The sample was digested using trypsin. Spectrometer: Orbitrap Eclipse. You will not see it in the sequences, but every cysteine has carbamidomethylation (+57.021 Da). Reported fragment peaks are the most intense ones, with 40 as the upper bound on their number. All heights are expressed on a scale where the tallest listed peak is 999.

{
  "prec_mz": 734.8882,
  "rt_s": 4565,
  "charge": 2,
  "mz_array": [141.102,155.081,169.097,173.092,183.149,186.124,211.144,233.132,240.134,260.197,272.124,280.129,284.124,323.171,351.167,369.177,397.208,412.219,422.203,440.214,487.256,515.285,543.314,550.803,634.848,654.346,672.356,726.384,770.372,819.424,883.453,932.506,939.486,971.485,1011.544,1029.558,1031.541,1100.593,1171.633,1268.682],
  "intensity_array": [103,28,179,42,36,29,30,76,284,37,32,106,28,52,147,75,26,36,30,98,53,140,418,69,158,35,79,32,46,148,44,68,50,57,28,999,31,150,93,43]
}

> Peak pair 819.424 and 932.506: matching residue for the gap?
The gap equals 113.082 and corresponds to leucine or isoleucine (L/I), which has a residue mass of 113.084.

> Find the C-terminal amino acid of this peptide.
K, lysine.

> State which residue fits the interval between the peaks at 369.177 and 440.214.
The residue mass of alanine (A) is 71.037, which matches the gap of 71.037.

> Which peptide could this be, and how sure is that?
EAPAAPLFEPGELK
Conf.: confident

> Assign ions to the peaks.
1029.558 (y9+) | 543.314 (y5+) | 240.134 (internal APA) | 169.097 (internal AP) | 634.848 (y12++) | 1100.593 (y10+) | 819.424 (y7+) | 351.167 (b4-H2O+) | 515.285 (y9++) | 280.129 (b3-H2O+) | 141.102 (internal AP-CO) | 440.214 (b5+) | 1171.633 (y11+) | 672.356 (y6+) | 369.177 (b4+) | 550.803 (y10++) | 932.506 (y8+) | 487.256 (internal PLFE) | 1268.682 (y12+) | 173.092 (a2+) | 260.197 (y2+) | 183.149 (internal PL-CO) | 412.219 (a5+) | 654.346 (y6-H2O+) | 422.203 (b5-H2O+) | 211.144 (internal PL) | 155.081 (internal PG) | 284.124 (internal EPG) | 1011.544 (y9-H2O+) | 397.208 (internal PGEL)

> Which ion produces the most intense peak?
The m/z 1029.558 peak is y9+, meaning the last 9 residues (PLFEPGELK), charge 1+.

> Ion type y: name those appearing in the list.
y2, y5, y6, y7, y8, y9, y10, y11 and y12.